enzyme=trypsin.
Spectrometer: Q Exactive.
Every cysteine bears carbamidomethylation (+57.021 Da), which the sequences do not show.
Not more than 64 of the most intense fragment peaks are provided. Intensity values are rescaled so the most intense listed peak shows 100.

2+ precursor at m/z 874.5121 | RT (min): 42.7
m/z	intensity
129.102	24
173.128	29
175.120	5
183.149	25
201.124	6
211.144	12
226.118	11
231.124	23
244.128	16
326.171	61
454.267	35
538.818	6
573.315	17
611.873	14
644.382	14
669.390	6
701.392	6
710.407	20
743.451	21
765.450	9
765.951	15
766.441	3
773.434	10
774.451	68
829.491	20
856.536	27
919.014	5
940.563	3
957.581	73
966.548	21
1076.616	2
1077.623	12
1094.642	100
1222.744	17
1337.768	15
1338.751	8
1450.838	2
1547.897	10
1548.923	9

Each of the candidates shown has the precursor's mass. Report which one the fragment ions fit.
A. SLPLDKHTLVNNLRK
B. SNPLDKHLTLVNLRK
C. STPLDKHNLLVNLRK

A

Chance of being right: 99%
Interpreted peaks: y1-H2O (129.10), a2 (173.13), LP-CO internal (183.15), b2 (201.12), LP internal (211.14), DK internal (244.13), PLD internal (326.17), PLDK internal (454.27), y9-H2O^2 (538.82), y10^2 (611.87), y5 (644.38), y11^2 (669.39), y6 (743.45), y13-H2O^2 (765.45), y13-NH3^2 (765.95), b7-H2O (773.43), y13^2 (774.45), y7 (856.54), y8-NH3 (940.56), y8 (957.58), y9-H2O (1076.62), y9-NH3 (1077.62), y9 (1094.64), y10 (1222.74), y11 (1337.77), y12 (1450.84), y13 (1547.90)